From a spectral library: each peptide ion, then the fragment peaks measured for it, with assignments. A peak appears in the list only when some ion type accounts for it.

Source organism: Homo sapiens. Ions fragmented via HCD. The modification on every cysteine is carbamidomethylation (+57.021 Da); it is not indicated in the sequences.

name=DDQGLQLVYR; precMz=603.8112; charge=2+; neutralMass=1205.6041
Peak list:
136.076(19) = Y immonium
158.093(18) = y1-NH3
175.119(284) = y1
186.088(22) = int QG
203.067(165) = a2
231.062(323) = b2
242.151(49) = int LQ
244.093(60) = int DQ
299.172(79) = int QGL
301.115(20) = int DQG
321.157(49) = y2-NH3
338.183(967) = y2
341.110(92) = b3-H2O
359.121(153) = b3
398.131(98) = b4-H2O
414.199(22) = int DQGL
416.142(310) = b4
437.252(590) = y3
501.232(88) = a5
511.214(78) = b5-H2O
512.204(86) = b5-NH3
529.226(169) = b5
550.336(664) = y4
639.275(40) = b6-H2O
657.282(43) = b6
661.371(113) = y5-NH3
678.395(994) = y5
752.358(45) = b7-H2O
770.367(54) = b7
791.480(298) = y6
831.472(42) = y7-NH3
848.501(999) = y7
851.427(45) = b8-H2O
852.417(43) = b8-NH3
959.533(87) = y8-NH3
976.560(71) = y8
$$$$
Estimated confidence: 0.99

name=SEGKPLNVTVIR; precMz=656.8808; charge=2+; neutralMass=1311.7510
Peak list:
175.119(34) = y1
186.123(380) = int GK
189.086(30) = a2
217.081(36) = b2
274.103(21) = b3
288.202(12) = y2
297.154(16) = int EGK-H2O
315.164(13) = int EGK
325.186(14) = int PLN
384.186(27) = b4-H2O
387.269(13) = y3
402.196(25) = b4
456.286(55) = y8++
488.317(40) = y4
520.333(23) = y9++
548.845(64) = y10++
587.384(23) = y5
648.370(12) = p-NH3++
701.426(68) = y6
814.513(40) = y7
894.541(18) = y8-NH3
911.564(999) = y8
1096.679(35) = y10
$$$$
Estimated confidence: 0.99

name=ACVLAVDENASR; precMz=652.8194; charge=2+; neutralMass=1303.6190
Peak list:
158.093(46) = y1-NH3
171.113(47) = int AV
175.120(193) = y1
185.166(79) = int VL-CO
213.161(58) = int VL
232.076(465) = b2
262.153(90) = y2
303.150(249) = a3
331.144(281) = b3
444.231(103) = b4
447.233(236) = y4
487.272(89) = a5
515.265(100) = b5
558.267(81) = y5-H2O
576.276(620) = y5
691.303(644) = y6
790.371(727) = y7
861.409(999) = y8
974.493(520) = y9
$$$$
Estimated confidence: 0.99